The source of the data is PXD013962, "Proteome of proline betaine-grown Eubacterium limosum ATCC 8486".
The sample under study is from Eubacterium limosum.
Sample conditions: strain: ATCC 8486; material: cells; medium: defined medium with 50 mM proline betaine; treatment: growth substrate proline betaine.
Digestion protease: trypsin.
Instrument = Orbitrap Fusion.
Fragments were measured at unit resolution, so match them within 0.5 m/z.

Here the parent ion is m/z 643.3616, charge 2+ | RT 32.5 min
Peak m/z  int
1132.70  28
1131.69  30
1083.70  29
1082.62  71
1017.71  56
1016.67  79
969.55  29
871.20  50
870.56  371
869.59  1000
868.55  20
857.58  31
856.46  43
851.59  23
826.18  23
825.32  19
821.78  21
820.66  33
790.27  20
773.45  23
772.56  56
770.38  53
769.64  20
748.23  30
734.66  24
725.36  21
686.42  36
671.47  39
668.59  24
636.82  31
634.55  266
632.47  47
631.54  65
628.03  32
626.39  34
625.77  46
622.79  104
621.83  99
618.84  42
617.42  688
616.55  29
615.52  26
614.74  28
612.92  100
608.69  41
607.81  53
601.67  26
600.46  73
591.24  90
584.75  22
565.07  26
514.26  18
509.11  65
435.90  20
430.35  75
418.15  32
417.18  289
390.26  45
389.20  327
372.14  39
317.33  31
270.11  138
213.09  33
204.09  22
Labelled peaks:
y9 869.59
y9 13C 870.56
a4 389.20
b4 417.18
p-H2O 2+ 634.55
b3 270.11
y10 1016.67
y4 430.35
y6 600.46
b11 1082.62
y8 772.56
y10 13C 1017.71
b9 856.46
y7 671.47
b7 686.42
b4 13C 418.15
y3 317.33
y11 1131.69
b10 969.55
b11 13C 1083.70
y8 13C 773.45
y9-H2O 851.59
y2 204.09
b8-H2O 725.36
b5 514.26
Possible peptides:
- GPDFPTAGILLGK | 0.99
Modifications: none
Molecular formula: C60H96N14O17
Mass error: +0.7 ppm
Explained intensity: 59%
Cleavages seen: 9 of 12
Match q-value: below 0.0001
Observed mass: 1284.709 Da
Stretches of unproven order: G1-P2, G8-I9, G12-K13